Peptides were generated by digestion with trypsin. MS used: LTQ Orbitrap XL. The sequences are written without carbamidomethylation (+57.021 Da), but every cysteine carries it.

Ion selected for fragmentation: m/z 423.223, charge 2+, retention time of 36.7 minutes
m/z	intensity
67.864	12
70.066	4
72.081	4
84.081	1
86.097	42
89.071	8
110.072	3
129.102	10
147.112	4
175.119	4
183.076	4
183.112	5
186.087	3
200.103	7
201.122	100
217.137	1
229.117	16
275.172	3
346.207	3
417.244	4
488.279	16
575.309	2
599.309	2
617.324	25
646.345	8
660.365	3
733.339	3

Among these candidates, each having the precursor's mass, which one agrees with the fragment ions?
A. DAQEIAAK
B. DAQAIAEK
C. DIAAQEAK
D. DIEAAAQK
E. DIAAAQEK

D, i.e. DIEAAAQK. Matched b and y ions by option: 1 for A, 1 for B, 3 for C, 7 for D and 3 for E.

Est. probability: 0.99
Assigned peaks:
ion	m/z
imm K-NH3	84.081
imm L/I	86.097
y1-H2O	129.102
y1	147.112
int. AQ	200.103
a2	201.122
b2	229.117
y2	275.172
y3	346.207
y4	417.244
y5	488.279
y6-H2O	599.309
y6	617.324